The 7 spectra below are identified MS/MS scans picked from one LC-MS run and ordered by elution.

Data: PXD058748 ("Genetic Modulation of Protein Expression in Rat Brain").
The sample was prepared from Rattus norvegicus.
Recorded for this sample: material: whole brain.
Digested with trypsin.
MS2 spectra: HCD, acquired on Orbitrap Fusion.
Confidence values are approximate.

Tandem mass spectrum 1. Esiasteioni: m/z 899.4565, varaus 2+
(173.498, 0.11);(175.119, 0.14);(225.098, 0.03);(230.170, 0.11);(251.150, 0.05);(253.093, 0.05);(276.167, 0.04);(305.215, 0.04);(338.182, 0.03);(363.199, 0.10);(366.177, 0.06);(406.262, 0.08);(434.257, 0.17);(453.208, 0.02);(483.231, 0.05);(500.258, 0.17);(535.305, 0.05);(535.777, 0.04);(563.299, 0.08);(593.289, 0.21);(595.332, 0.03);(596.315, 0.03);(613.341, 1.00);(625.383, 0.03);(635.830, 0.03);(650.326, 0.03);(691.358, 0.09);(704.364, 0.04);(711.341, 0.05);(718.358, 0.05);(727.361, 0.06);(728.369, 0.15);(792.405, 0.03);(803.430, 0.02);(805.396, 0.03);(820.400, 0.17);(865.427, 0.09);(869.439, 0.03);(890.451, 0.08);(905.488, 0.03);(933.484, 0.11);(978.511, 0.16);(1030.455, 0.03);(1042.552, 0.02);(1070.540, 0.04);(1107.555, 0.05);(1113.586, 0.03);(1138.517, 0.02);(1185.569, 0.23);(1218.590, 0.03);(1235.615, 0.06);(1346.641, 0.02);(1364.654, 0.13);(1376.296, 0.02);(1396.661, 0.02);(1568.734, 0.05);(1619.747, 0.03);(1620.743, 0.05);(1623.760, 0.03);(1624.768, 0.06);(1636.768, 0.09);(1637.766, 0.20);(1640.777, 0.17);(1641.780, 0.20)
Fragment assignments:
y1: 175.12
HS internal: 225.10
LH internal: 251.15
HD internal: 253.09
y2: 276.17
tag ion: 305.22
IHS internal: 338.18
y3: 363.20
LHD internal: 366.18
a1: 406.26
b1: 434.26
DIHS internal: 453.21
y4-NH3: 483.23
y4: 500.26
a2: 535.31
b6^2+: 535.78
b2: 563.30
b7^2+: 593.29
y5-H2O: 595.33
y5-NH3: 596.32
y5: 613.34
b3: 691.36
y6-NH3: 711.34
b9^2+: 718.36
y6: 728.37
a4: 792.41
b4: 820.40
y7: 865.43
parent-H2O^2+: 890.45
a5: 905.49
b5: 933.48
y8: 978.51
a6: 1042.55
b6: 1070.54
y9: 1107.56
b7: 1185.57
y10-NH3: 1218.59
y10: 1235.62
y11-H2O: 1346.64
y11: 1364.65
Assignment: [TMTpro]-EEQELHDIHSTR [almost certain]

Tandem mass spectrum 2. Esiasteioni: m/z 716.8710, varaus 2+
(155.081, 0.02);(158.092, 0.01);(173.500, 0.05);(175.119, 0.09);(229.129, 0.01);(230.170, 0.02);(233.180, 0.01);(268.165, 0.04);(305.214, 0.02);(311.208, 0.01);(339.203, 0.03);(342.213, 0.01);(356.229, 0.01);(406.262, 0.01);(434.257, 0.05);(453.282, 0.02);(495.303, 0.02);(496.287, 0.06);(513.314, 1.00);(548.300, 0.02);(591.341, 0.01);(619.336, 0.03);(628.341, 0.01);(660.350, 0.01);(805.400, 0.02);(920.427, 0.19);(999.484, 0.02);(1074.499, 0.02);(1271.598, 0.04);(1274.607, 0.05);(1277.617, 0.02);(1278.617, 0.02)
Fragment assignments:
PG internal: 155.08
y1-NH3: 158.09
y1: 175.12
y2-NH3: 229.13
PGL internal: 268.17
tag ion: 305.21
PGLA internal: 339.20
y3-NH3: 342.21
a1: 406.26
b1: 434.26
y5-NH3: 496.29
y5: 513.31
b2: 548.30
a3: 591.34
b3: 619.34
y6: 628.34
b5: 805.40
b6: 920.43
y10: 999.48
b8: 1074.50
Assignment: [TMTpro]-ENAGEDPGLAR [almost certain]

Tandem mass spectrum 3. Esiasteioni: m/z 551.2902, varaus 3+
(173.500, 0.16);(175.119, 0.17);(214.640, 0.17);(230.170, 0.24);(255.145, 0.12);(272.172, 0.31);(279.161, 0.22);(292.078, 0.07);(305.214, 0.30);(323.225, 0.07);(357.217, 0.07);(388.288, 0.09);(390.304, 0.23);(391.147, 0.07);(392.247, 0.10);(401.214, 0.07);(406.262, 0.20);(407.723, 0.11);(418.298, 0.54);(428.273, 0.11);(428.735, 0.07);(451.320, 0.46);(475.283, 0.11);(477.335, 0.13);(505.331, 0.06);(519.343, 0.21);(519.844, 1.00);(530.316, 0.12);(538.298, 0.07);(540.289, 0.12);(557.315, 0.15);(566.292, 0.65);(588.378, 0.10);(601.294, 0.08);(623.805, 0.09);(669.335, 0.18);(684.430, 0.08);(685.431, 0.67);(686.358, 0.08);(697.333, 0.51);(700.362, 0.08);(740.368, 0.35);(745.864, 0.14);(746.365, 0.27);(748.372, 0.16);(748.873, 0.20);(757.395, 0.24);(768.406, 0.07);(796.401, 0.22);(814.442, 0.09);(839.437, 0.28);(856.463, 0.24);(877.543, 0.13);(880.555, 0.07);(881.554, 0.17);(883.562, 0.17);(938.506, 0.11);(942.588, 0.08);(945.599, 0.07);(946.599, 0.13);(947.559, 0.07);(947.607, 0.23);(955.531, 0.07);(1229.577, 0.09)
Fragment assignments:
y1: 175.12
y3^2+: 214.64
y2-NH3: 255.15
y2: 272.17
y4^2+: 279.16
tag ion: 305.21
C[Carbamidomethyl]MV internal: 391.15
b1: 406.26
y3: 428.27
y7^2+: 428.74
a2: 538.30
y4-NH3: 540.29
y4: 557.32
b2: 566.29
y10^2+: 623.81
a3: 669.34
y5: 686.36
b3: 697.33
y6-NH3: 740.37
y6: 757.40
a4: 768.41
b4: 796.40
y7-NH3: 839.44
y7: 856.46
y8-NH3: 938.51
y8: 955.53
y10-NH3: 1229.58
Assignment: [TMTpro]-TC[Carbamidomethyl]MVVAEERPR [almost certain]

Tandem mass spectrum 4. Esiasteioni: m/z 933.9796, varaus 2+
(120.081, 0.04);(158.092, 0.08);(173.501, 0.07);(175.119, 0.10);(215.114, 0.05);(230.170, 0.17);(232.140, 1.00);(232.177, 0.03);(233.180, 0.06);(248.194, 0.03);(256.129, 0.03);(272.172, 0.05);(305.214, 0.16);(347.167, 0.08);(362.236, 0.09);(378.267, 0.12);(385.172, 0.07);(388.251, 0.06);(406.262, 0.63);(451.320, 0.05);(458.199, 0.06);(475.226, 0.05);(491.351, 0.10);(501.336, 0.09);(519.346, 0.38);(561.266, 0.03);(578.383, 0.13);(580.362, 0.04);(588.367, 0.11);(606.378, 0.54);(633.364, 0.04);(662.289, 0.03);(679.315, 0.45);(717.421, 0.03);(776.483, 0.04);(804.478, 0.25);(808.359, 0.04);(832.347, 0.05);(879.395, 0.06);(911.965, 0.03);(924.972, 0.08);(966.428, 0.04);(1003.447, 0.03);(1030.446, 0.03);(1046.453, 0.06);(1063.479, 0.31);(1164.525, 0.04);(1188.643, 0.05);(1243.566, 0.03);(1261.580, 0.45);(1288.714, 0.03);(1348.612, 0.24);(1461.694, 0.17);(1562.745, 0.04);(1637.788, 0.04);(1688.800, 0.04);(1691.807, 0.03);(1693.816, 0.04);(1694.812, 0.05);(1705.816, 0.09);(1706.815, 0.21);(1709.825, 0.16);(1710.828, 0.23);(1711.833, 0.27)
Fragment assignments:
immonium F: 120.08
y1-NH3: 158.09
y1: 175.12
y2-NH3: 215.11
y2: 232.14
PSA internal: 256.13
tag ion: 305.21
y3: 347.17
a1: 378.27
PSAE internal: 385.17
b1: 406.26
y4-NH3: 458.20
y4: 475.23
a2: 491.35
b2-H2O: 501.34
b2: 519.35
a3: 578.38
b3-H2O: 588.37
b3: 606.38
y6-NH3: 662.29
y6: 679.32
a5: 776.48
b5: 804.48
y7: 808.36
y8: 879.40
parent-H2O^2+: 924.97
y9: 966.43
y10-NH3: 1046.45
y10: 1063.48
y11: 1164.53
b9: 1188.64
y12-H2O: 1243.57
y12: 1261.58
y13: 1348.61
y14: 1461.69
Assignment: [TMTpro]-TLSPTPSAEGFQDGR [almost certain]

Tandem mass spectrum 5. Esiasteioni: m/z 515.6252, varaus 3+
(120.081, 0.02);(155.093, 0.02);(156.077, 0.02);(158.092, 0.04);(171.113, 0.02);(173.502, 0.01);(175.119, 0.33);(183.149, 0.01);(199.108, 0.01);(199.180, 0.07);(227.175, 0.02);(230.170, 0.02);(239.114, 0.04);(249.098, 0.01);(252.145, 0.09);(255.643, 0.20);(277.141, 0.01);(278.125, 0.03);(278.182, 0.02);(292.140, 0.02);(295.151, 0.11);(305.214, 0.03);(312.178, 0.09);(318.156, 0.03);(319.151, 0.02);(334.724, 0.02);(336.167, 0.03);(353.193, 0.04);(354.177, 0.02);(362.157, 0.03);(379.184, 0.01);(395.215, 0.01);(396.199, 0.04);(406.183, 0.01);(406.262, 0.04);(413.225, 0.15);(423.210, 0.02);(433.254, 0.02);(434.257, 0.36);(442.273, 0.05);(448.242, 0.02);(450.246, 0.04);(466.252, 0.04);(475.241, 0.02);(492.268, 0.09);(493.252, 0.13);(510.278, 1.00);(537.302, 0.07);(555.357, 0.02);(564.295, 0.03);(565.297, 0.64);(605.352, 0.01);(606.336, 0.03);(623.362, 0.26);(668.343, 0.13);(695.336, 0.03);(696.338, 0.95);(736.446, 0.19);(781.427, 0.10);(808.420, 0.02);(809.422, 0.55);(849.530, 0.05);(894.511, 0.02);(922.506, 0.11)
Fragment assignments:
y1-NH3: 158.09
PT-CO internal: 171.11
y1: 175.12
PT internal: 199.11
LL-CO internal: 199.18
LL internal: 227.18
TH internal: 239.11
y4^2+: 255.64
y2-NH3: 295.15
tag ion: 305.21
y2: 312.18
PTH-H2O internal: 318.16
PTH internal: 336.17
y3-H2O: 395.22
y3-NH3: 396.20
a1: 406.26
y3: 413.23
b1: 434.26
y4-H2O: 492.27
y4-NH3: 493.25
y4: 510.28
a2: 537.30
b2: 565.30
y5-H2O: 605.35
y5-NH3: 606.34
y5: 623.36
a3: 668.34
b3: 696.34
y6: 736.45
a4: 781.43
b4: 809.42
y7: 849.53
a5: 894.51
b5: 922.51
Assignment: [TMTpro]-EMMLLLPTHR [almost certain]

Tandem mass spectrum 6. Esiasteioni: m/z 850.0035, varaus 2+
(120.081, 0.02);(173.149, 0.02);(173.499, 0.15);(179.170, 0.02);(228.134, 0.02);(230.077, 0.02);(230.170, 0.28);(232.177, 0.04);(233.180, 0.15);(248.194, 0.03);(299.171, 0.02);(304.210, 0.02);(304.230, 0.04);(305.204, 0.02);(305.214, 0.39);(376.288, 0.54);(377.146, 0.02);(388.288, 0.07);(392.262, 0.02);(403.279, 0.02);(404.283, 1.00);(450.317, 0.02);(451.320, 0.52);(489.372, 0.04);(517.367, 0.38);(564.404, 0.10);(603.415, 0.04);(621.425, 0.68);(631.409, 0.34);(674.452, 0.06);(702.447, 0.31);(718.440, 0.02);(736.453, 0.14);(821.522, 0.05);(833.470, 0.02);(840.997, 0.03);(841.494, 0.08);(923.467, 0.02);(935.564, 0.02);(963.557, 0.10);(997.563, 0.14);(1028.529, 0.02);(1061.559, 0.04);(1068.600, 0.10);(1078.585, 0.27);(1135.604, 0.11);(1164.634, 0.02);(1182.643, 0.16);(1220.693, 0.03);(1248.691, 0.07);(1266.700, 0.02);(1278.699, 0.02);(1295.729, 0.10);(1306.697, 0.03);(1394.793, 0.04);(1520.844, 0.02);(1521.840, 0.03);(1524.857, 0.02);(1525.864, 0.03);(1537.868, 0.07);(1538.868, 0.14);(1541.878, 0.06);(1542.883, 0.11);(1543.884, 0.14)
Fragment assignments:
immonium F: 120.08
IN internal: 228.13
ND internal: 230.08
INA internal: 299.17
tag ion: 305.21
a1: 376.29
FND internal: 377.15
b1: 404.28
y1: 451.32
a2: 489.37
b2: 517.37
y2: 564.40
a3: 603.42
y3: 621.43
b3: 631.41
a4: 674.45
b4: 702.45
y4-H2O: 718.44
y4: 736.45
y5-NH3: 833.47
parent-H2O^2+: 841.00
parent-NH3^2+: 841.49
a6: 935.56
b6: 963.56
y6: 997.56
b7-NH3: 1061.56
y7: 1068.60
b7: 1078.59
b8: 1135.60
y8-H2O: 1164.63
y8: 1182.64
a9: 1220.69
b9: 1248.69
y9-NH3: 1278.70
y9: 1295.73
Assignment: [TMTpro]-VINAFNDGLK[TMTpro] [almost certain]

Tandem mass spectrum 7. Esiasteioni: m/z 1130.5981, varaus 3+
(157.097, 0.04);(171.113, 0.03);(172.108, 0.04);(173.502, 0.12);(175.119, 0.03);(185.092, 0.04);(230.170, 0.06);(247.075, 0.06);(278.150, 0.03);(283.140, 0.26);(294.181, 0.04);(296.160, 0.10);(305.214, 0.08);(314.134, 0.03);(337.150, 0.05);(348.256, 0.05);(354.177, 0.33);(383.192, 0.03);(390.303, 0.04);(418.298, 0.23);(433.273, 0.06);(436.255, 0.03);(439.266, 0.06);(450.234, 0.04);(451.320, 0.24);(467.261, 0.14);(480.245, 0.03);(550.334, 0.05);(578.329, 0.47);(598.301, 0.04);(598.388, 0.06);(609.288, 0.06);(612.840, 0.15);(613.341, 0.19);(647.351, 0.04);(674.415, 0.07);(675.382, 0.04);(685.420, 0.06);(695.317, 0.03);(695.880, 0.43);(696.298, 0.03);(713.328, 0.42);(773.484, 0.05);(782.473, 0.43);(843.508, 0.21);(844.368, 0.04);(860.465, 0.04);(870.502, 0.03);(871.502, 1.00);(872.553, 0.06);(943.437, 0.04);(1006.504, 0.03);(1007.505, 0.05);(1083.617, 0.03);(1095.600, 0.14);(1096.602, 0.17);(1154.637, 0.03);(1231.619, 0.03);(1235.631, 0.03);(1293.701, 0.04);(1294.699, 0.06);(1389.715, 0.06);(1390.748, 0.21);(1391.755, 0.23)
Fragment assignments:
SP-CO internal: 157.10
SP internal: 185.09
MD internal: 247.08
PPT-H2O internal: 278.15
PGQ internal: 283.14
PPV internal: 294.18
PPT internal: 296.16
tag ion: 305.21
PSE internal: 314.13
PGQA internal: 354.18
SPPT internal: 383.19
a1: 390.30
b1: 418.30
y1: 451.32
PGQAL internal: 467.26
PPTPS internal: 480.25
a2: 550.33
b2: 578.33
PGQALM internal: 598.30
y2: 598.39
PPTPSE internal: 609.29
y9^2+: 647.35
b3: 675.38
y3: 685.42
y10^2+: 695.88
y4: 782.47
a5: 843.51
b5: 871.50
y7: 1095.60
y7 iso1: 1096.60
y9: 1293.70
y9 iso1: 1294.70
y10: 1390.75
y10 iso1: 1391.76
Assignment: [TMTpro]-LC[Carbamidomethyl]PPVPGQALMDMVVSPPTPSEPSFK[TMTpro] [highly likely]